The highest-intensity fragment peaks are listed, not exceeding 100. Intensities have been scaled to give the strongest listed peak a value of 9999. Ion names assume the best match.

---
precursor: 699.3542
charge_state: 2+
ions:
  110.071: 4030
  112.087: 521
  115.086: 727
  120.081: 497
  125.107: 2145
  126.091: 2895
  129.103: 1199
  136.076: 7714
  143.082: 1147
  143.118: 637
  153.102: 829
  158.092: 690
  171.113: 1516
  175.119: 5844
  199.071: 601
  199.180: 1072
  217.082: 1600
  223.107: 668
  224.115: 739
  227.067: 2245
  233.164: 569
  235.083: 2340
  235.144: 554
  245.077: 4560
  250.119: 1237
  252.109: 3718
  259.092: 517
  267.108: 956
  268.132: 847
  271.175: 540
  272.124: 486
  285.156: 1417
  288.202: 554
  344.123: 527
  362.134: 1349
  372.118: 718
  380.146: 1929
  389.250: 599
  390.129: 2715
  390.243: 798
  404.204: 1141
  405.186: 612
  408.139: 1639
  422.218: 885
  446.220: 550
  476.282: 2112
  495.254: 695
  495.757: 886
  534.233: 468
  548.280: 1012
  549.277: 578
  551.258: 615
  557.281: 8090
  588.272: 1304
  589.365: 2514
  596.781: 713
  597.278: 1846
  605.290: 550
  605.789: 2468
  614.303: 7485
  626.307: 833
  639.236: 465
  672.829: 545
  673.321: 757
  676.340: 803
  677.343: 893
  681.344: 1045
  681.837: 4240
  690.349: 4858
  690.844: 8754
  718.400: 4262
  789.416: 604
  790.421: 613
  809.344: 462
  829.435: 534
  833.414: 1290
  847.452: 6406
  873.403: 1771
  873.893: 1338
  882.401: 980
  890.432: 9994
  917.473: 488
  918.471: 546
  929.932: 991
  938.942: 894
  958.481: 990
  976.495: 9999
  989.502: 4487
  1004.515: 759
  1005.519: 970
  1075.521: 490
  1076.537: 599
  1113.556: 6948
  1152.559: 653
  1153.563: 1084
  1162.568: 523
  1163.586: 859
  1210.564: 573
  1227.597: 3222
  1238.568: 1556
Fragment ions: 175.119 is y1 +R, 288.202 is y2 +L, 389.250 is y3 +T, 476.282 is y4 +S, 589.365 is y5 +I, 847.452 is y7 +EE, 976.495 is y8 +E, 1113.556 is y9 +H, 557.281 is y9++, 1227.597 is y10 +N, 614.303 is y10++, 171.113 is b1 +(ac)-K, 285.156 is b2 +N, 422.218 is b3 +H, 551.258 is b4 +E, 809.344 is b6 +EE, 158.092 is y1-NH3, 271.175 is y2-NH3, 829.435 is y7-H2O, 958.481 is y8-H2O, 548.280 is y9-H2O++, 1210.564 is y10-NH3, 605.789 is y10-NH3++, 268.132 is b2-NH3, 404.204 is b3-H2O, 405.186 is b3-NH3, 534.233 is b4-NH3, 143.118 is a1, 690.349 is p-H2O++, 690.844 is p-NH3++, 224.115 is internal-NH-CO, 252.109 is internal-NH, 259.092 is internal-EE, 267.108 is internal-HE, 110.071 is immonium H, 112.087 is immonium R-NH3
Best match: (ac)-KNHEEEISTLR, 90%
Molecular formula: C58H96N18O22; Calculated monoisotopic mass: 1396.6947 Da; Precursor mass error: -0.6 ppm; Backbone bonds with an ion: 9 of 10; Precursor neutral mass: 1396.694 Da

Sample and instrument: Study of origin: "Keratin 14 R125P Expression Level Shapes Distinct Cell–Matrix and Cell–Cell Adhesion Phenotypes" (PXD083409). The material is from Homo sapiens. Experimental condition: material: integrin adhesion complexes from keratinocytes; time: 72 h culture; extract: DTBP-crosslinked integrin adhesion complex isolation, in-gel trypsin digestion. Proteolysis: trypsin. Analysis was carried out on Q Exactive HF.